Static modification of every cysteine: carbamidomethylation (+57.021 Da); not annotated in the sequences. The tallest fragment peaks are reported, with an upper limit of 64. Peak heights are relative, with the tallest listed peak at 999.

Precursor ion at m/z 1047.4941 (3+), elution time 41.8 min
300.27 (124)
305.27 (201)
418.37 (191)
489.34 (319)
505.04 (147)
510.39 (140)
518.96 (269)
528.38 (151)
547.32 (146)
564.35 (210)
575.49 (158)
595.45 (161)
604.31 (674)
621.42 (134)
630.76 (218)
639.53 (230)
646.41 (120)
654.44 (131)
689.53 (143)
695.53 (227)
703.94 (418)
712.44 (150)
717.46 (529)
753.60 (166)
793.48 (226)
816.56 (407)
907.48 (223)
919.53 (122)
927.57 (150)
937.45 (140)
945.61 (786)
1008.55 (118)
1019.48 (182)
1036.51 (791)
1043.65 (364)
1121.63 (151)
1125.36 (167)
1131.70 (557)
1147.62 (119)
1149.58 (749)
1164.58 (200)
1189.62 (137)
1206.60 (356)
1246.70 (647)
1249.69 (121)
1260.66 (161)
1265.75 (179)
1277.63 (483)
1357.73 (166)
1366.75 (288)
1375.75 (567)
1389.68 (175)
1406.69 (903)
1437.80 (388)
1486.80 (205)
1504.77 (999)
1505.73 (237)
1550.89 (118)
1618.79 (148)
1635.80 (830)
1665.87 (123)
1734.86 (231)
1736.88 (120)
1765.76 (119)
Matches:
1. VNGHGVGGDNELGAEVMEEDSVEVLDALASK, 0.99
Chemical formula: C130H210N36O52S
Precursor error: -0.3 ppm
Intensity explained: 75%
Bonds covered: 21 of 30
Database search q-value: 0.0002
Observed mass: 3139.460 Da
Stretches of unproven order: V1-V6, G8-D9, S21-V22, A29-K31
Matched peaks: y14 (1504.77), b15 (1406.69), y15 (1635.80), b11 (1036.51), y9 (945.61), b12 (1149.58), y6 (604.31), y12 (1246.70), y13 (1375.75), y11 (1131.70), y7 (717.46), b14 (1277.63), b15²⁺ (703.94), y8 (816.56), b13 (1206.60), y5 (489.34), b11²⁺ (518.96), y16 (1734.86), b14²⁺ (639.53), b9 (793.48), b10 (907.48), b6 (564.35), y14-H2O (1486.80), y3 (305.27), y4 (418.37), b11-NH3 (1019.48), b15-NH3 (1389.68), b16²⁺ (753.60), y13-H2O (1357.73), b12²⁺ (575.49), a12 (1121.63), y9-H2O (927.57), b17-H2O or y15-NH3 (1618.79), b6-NH3 (547.32), b13-NH3 (1189.62), b7 (621.42), a14 (1249.69), b18 (1765.76)

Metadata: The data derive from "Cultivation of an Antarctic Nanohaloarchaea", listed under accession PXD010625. Protease used: trypsin. Analysis was carried out on Orbitrap Fusion Lumos. Fragments were measured at unit resolution, so match them within 0.5 m/z.